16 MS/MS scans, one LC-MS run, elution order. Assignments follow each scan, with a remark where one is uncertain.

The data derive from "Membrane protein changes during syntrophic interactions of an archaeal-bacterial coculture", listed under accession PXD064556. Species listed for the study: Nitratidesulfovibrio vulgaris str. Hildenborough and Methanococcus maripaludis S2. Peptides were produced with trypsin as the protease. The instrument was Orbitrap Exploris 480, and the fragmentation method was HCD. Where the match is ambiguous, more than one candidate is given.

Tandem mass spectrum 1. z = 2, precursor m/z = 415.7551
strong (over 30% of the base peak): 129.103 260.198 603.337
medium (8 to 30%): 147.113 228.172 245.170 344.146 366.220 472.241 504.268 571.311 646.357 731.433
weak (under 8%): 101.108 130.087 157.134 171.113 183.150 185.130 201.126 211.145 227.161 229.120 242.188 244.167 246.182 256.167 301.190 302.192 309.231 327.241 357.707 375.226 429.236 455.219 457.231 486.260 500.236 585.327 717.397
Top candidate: no confident match

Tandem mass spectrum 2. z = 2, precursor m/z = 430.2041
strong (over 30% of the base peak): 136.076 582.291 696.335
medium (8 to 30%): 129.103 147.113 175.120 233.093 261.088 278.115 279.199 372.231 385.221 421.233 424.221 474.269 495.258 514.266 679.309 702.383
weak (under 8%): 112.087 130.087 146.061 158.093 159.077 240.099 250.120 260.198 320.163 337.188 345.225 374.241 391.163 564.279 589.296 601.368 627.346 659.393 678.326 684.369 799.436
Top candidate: not identified
A peptide near this m/z would explain some peaks: RLDELGR, charge 2, m/z 429.74; its peaks: y1 175.120, y3 345.225, b3 385.221, y4 474.269, b4 514.266, y5 589.296, b5 627.346, b6 684.369

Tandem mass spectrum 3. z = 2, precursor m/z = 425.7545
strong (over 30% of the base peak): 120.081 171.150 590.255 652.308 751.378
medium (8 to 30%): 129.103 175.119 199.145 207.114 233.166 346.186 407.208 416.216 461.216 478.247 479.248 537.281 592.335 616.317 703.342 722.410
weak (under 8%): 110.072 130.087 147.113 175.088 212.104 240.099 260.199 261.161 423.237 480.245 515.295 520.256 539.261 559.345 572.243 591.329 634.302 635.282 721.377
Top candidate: KYLGELK
Confidence in the match: 65%
Not ruled out: none of these, 35%
Peaks accounted for:
  129.103 y1-18
  130.087 y1-17
  147.113 y1
  260.199 y2
  559.345 y5
  722.410 y6

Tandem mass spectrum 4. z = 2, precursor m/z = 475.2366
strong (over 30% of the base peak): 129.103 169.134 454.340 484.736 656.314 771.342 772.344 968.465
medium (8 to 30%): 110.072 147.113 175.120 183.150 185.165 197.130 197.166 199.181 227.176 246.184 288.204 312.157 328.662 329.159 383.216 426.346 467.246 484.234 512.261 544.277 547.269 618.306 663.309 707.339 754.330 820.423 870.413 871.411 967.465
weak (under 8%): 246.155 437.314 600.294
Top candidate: IEYPDANK
Confidence in the match: 70%
Not ruled out: none of these, 30%
Peaks accounted for:
  129.103 y1-18
  147.113 y1
  544.277 y5
  707.339 y6
Likely interfering peptide: KILVPVDGSEHAR, charge 3, m/z 474.27; its peaks: y1 175.120, y2 246.155, y3 383.216, b4 454.340, y4 512.261, y6 656.314, y7 771.342, y9 967.465

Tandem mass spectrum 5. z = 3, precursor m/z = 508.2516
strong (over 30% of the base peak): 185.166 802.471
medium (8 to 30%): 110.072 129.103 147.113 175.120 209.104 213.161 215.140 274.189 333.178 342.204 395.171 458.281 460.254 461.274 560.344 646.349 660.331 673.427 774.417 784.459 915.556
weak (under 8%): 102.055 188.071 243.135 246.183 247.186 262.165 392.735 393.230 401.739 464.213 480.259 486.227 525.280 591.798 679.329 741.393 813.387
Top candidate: none found
A peptide near this m/z would explain some peaks: VIELVKGEK, charge 2, m/z 507.82; its peaks: y1 147.113, b2 213.161, y3 333.178, b3 342.204, y4 461.274, y5 560.344, y6 673.427, y7 802.471, y8 915.556

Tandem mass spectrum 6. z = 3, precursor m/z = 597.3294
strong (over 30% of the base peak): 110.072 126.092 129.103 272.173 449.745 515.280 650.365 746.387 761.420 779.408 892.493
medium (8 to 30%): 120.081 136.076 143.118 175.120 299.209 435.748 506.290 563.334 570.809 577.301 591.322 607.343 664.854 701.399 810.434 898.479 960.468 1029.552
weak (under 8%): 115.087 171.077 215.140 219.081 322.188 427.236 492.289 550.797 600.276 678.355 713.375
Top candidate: K(+42.01)KYDLAHIESGAIFR
Confidence in the match: 60%
Not ruled out: KK(+42.01)YDLAHIESGAIFR, 35%
Peaks accounted for (best match):
  110.072 immonium H
  120.081 immonium F
  126.092 immonium K(ac)-17
  136.076 immonium Y
  143.118 a1
  175.120 y1
  299.209 b2
  322.188 y2
  449.745 b7^2
  506.290 b8^2
  515.280 y9^2
  550.797 y10^2
  563.334 y5
  570.809 b9^2
  577.301 b4
  591.322 p-18^3
  607.343 y11^2
  650.365 y6
  664.854 y12^2
  678.355 b12^2
  746.387 y13^2
  761.420 b6
  779.408 y7
  810.434 y14^2
  892.493 y8
  898.479 b7
  1029.552 y9

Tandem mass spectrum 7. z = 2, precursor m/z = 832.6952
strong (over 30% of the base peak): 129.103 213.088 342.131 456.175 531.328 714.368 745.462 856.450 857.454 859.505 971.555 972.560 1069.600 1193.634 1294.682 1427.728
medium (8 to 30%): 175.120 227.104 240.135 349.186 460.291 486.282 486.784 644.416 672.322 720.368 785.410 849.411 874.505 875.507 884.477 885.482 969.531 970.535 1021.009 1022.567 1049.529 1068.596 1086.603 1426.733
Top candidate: unknown
A peptide near this m/z would explain some peaks: AIKEGLDEIVPDENPETIATAIR, charge 3, m/z 832.11; its peaks: y1 175.120, y4 460.291, y5 531.328, y8 874.505, b9 969.531, y9 971.555, b10 1068.596

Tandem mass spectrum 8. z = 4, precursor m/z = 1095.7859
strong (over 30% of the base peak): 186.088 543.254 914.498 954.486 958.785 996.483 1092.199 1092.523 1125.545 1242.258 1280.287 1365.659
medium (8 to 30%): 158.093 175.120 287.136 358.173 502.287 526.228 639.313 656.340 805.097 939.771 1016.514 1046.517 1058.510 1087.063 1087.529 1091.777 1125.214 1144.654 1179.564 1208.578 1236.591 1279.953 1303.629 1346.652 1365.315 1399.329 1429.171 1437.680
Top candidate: unassigned

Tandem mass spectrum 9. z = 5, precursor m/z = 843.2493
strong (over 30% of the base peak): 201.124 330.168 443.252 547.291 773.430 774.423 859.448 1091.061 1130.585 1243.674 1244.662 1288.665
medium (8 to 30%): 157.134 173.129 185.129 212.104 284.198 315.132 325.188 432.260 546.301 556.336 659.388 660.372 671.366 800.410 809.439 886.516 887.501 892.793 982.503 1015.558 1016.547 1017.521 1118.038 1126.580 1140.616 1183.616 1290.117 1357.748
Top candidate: no confident match
A peptide near this m/z would explain some peaks: SLELIDELNINGTVR, charge 2, m/z 843.46; its peaks: b2 201.124, b3 330.168, y4 432.260, b4 443.252, y5 546.301, b5 556.336, y6 659.388, b6 671.366, y7 773.430, y8 886.516, y9 1015.558, y10 1130.585, b10 1140.616

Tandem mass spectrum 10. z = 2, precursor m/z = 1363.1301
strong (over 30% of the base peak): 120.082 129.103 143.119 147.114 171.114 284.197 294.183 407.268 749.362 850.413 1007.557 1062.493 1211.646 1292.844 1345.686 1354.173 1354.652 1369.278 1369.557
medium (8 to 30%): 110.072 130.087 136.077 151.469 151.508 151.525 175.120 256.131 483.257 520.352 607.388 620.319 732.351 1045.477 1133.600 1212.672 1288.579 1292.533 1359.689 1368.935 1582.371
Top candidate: unassigned

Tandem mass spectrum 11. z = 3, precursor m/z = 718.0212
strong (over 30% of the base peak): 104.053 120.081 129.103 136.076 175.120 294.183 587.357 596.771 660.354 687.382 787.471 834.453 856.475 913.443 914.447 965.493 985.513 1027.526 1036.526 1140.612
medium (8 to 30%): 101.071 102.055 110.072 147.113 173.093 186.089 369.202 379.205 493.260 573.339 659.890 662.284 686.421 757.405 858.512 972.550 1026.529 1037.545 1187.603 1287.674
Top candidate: unknown
A peptide near this m/z would explain some peaks: RQFLDPVEMAMFNADVIR, charge 3, m/z 718.02; its peaks: y1 175.120, y5 573.339, y6 687.382, y8 965.493, b8 985.513, y9 1036.526

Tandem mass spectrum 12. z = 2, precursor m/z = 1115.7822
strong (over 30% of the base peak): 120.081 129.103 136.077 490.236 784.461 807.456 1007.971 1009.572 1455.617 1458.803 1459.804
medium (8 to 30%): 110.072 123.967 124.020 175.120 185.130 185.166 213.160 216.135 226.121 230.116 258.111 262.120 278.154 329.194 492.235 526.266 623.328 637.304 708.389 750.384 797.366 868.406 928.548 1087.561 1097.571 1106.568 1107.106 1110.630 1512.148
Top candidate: not identified

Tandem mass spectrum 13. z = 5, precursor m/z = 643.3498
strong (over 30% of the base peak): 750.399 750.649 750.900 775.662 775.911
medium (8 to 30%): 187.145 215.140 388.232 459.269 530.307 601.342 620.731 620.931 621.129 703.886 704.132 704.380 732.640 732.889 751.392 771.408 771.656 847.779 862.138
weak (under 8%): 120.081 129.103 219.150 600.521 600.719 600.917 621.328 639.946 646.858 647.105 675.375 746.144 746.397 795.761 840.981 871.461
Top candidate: no peptide assigned

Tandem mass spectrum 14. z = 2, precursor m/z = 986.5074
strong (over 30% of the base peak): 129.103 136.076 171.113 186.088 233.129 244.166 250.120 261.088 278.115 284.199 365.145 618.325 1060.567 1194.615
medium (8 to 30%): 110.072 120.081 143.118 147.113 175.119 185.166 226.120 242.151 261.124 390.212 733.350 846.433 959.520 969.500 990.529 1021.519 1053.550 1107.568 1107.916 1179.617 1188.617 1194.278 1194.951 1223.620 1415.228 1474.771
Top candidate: no confident match

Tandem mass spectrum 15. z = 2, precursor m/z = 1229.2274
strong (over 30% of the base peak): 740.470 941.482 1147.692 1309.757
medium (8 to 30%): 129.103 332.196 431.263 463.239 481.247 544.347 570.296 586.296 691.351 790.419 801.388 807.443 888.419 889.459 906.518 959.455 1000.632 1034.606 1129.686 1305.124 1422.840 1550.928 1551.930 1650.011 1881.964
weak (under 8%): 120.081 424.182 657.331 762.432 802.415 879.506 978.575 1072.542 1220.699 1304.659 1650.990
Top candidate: IGYFLNVVKLPPDFIPVLVGQK isolated at M+1
Confidence in the match: 90%
Not ruled out: -
Theoretical neutral mass: 2455.4243 Da; Share of listed intensity explained: 66%
Peaks accounted for:
  120.081 immonium F
  129.103 y1-18
  332.196 y3
  431.263 y4
  463.239 b4-18
  481.247 b4
  544.347 y5
  570.296 PPDFI internal
  691.351 b6-17
  740.470 y7
  790.419 b7-17
  807.443 b7
  906.518 b8
  1000.632 y9
  1034.606 b9
  1129.686 b10-18
  1147.692 b10
  1309.757 y12
  1422.840 y13
  1550.928 y14
  1551.930 y14 13C
  1650.011 y15

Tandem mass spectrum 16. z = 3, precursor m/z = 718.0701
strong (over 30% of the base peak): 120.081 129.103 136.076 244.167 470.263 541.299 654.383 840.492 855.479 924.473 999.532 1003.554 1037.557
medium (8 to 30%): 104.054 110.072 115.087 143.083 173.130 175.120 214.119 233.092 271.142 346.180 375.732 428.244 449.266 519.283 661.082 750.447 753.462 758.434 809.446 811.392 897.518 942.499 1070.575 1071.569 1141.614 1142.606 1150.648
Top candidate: unknown
A peptide near this m/z would explain some peaks: IPLEVEGADILYSVIAPEPK, charge 3, m/z 718.40; its peaks: y2 244.167, y4 470.263, y5 541.299, y6 654.383, b8 809.446, b9 924.473, b10 1037.557